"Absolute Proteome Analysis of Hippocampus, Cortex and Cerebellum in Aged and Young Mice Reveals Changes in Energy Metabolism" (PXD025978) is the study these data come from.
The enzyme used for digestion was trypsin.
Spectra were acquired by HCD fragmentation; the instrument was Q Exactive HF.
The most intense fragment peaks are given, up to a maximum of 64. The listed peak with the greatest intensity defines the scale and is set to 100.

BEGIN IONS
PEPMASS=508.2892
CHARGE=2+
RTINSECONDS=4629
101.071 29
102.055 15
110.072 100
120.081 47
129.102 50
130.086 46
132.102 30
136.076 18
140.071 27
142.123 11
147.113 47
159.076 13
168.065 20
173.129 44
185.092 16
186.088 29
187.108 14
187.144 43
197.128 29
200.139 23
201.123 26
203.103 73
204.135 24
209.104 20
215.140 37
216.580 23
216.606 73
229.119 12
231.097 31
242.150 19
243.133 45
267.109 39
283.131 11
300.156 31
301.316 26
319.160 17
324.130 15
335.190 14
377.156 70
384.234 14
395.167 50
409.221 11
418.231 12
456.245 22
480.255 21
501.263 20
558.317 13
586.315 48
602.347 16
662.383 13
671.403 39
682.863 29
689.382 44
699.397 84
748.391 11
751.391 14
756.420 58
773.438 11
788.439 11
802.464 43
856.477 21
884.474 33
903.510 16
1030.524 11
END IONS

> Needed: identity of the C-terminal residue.
Residue: leucine or isoleucine (L/I).

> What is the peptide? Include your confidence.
{"NLRMALGQL": 0.99}

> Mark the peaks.
101.071 (imm(Q)), 132.102 (y1), 200.139 (a2), 242.150 (y2-H2O), 243.133 (y2-NH3), 300.156 (y3-NH3), 384.234 (b3), 558.317 (a5), 586.315 (b5), 671.403 (a6), 699.397 (b6), 756.420 (b7), 788.439 (y7), 856.477 (a8), 884.474 (b8)
Likely co-fragmented peptide: LTLSALVDGK (2+, m/z 508.80): 147.113 (y1), 204.135 (y2), 215.140 (b2), 319.160 (y3), 418.231 (y4), 602.347 (y6), 689.382 (y7), 802.464 (y8), 903.510 (y9)